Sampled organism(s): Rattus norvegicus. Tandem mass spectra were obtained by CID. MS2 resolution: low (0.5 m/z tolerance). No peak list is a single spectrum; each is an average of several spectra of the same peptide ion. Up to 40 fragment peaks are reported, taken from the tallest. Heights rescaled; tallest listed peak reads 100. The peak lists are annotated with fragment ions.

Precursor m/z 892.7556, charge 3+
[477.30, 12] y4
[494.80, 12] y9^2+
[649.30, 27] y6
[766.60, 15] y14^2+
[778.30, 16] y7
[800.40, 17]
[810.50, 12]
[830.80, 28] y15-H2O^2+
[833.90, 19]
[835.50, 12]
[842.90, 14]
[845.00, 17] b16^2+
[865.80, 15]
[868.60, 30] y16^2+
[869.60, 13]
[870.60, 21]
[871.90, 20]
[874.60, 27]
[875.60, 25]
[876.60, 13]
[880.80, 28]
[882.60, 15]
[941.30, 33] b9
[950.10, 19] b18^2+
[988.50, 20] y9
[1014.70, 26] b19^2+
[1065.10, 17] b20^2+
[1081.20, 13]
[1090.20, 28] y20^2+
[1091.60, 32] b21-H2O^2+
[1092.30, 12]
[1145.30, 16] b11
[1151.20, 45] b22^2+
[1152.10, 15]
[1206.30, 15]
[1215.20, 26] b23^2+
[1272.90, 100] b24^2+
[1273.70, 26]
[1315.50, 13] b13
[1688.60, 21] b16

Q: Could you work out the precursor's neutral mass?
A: 2675.245 Da, found by subtracting 1.00728 from the m/z and multiplying the difference by 3.

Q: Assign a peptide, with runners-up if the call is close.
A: Q(-17.03)SEGLSDKLGFGLEDEPLETATKDN - 99%

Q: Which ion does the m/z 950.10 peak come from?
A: The signal at m/z 950.10 is annotated b18^2+: the first 18 residues (QSEGLSDKLGFGLEDEPL), charge 2+.